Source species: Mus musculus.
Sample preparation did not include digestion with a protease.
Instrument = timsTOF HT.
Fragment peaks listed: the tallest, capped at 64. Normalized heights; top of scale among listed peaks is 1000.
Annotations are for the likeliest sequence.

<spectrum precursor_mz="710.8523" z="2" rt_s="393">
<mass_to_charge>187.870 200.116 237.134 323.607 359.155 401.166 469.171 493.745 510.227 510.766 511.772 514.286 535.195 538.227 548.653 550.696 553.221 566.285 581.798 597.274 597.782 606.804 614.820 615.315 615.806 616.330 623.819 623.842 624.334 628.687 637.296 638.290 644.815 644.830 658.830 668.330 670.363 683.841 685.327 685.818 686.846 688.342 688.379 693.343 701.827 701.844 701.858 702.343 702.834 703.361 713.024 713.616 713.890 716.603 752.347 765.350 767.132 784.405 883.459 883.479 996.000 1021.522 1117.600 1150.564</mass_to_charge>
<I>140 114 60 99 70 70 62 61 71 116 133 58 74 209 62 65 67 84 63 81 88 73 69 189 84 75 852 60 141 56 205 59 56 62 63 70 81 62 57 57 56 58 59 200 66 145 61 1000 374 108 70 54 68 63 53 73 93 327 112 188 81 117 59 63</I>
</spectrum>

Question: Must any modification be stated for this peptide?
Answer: The answer is no.

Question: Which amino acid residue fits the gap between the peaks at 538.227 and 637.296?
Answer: gap=99.069; residue=valine (V); residue mass=99.068

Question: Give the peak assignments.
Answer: 670.363 y_6, 784.405 y_7, 883.479 y_8, 510.766 y_9++, 623.819 y_11++, 401.166 b_4, 538.227 b_5, 637.296 b_6, 644.830 b_12++, 566.285 y_10-H2O++, 614.820 y_11-H2O++, 615.315 y_11-NH3++, 658.830 y_12-NH3++, 493.745 b_9-H2O++, 701.844 prec-H2O++, 702.343 prec-NH3++, 237.134 int. HV

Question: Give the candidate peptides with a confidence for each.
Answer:
1) SSPEHVNRPINGN 99%

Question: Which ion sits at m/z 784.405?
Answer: You are looking at y_7 at m/z 784.405, which corresponds to the last 7 residues (NRPINGN), charge 1+.